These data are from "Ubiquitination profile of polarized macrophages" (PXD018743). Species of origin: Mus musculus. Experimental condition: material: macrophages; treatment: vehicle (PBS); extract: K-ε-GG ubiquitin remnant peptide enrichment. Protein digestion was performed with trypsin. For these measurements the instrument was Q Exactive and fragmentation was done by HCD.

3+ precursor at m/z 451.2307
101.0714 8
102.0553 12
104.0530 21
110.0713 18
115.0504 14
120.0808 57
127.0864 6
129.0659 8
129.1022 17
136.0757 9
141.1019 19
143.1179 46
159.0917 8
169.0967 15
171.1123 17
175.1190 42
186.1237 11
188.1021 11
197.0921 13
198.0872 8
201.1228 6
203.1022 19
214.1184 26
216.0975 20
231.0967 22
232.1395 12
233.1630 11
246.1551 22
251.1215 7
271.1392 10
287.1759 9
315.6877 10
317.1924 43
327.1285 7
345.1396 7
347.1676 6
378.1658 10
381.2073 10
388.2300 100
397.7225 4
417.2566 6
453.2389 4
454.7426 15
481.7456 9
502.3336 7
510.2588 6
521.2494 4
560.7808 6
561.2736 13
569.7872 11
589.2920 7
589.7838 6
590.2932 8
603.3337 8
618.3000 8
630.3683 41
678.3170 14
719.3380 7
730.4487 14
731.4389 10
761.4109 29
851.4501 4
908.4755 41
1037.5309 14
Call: VNTEFMK(gg)AAAR
Confidence in the match: 99%
Modified residues: a diglycine remnant of ubiquitin on K7
Elemental formula: C57H94N18O18S
Bonds covered: 8 of 10
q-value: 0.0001
Precursor neutral mass: 1350.670 Da
Fragment ions: E immonium at 102.0553 | M immonium at 104.0530 | F immonium at 120.0808 | y1 at 175.1190 | a2 at 186.1237 | internal NT-CO at 188.1021 | b2-NH3 at 197.0921 | internal NT-H2O at 198.0872 | internal TE-CO at 203.1022 | b2 at 214.1184 | internal NT at 216.0975 | internal TE at 231.0967 | y2 at 246.1551 | y5++ at 315.6877 | y3 at 317.1924 | internal NTE-H2O at 327.1285 | internal NTE at 345.1396 | internal TEF at 378.1658 | y6++ at 381.2073 | y4 at 388.2300 | y7++ at 454.7426 | y8-H2O++ at 510.2588 | y9-H2O++ at 560.7808 | y9-NH3++ at 561.2736 | y9++ at 569.7872 | b10++ at 589.2920 | y10-NH3++ at 618.3000 | y5 at 630.3683 | y6 at 761.4109 | y7 at 908.4755